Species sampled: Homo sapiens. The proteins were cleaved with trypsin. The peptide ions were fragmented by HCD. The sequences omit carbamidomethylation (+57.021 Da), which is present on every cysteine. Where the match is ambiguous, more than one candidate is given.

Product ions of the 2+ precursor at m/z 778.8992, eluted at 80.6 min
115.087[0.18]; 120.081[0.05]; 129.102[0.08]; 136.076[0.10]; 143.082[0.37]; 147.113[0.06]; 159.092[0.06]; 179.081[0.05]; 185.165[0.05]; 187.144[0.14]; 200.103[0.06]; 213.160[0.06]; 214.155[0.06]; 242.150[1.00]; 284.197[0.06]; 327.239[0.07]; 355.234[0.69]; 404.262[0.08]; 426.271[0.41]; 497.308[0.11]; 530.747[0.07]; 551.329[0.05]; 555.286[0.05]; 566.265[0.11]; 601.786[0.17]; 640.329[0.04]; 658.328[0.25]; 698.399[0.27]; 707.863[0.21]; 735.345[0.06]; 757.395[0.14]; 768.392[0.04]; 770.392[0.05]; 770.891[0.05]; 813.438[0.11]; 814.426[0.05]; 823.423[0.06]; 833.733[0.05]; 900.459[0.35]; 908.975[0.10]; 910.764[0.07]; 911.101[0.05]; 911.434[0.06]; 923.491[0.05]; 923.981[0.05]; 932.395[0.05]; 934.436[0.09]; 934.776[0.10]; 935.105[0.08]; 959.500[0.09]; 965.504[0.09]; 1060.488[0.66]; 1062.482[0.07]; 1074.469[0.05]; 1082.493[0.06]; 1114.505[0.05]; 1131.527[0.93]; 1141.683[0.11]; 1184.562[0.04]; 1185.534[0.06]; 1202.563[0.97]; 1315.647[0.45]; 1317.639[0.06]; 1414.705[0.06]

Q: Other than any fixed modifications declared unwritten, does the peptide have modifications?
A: Yes. Modification list: carbamylation on the N-terminus.

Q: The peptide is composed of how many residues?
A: Length: 13 residues.

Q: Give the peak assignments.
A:
y1	147.11
y3	404.26
y4	551.33
y5	698.40
y7	900.46
y8	1060.49
y8 2+	530.75
y9	1131.53
y9 2+	566.27
y10	1202.56
y10 2+	601.79
y11	1315.65
y11 2+	658.33
y12	1414.71
y12 2+	707.86
b1	143.08
b2	242.15
b3	355.23
b4	426.27
b5	497.31
y1-H2O	129.10
y9-NH3	1114.51
y10-H2O	1184.56
y10-NH3	1185.53
a1	115.09
a2	214.16
a3	327.24
precursor-NH3 2+	770.39
internal-VL-CO	185.17
internal-VL	213.16
internal-VLA	284.20
imm F	120.08
precursor-NH3 2+ 13C	770.89

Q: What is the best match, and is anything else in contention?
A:
- [Carbamyl]-VVLAACSDFFRTK - 99%

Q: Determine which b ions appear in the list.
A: b1, b2, b3, b4 and b5.

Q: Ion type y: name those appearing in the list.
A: y1, y3, y4, y5, y7, y8, y9, y10, y11 and y12.

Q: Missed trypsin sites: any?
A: Yes, 1; the enzyme did not cut after R11.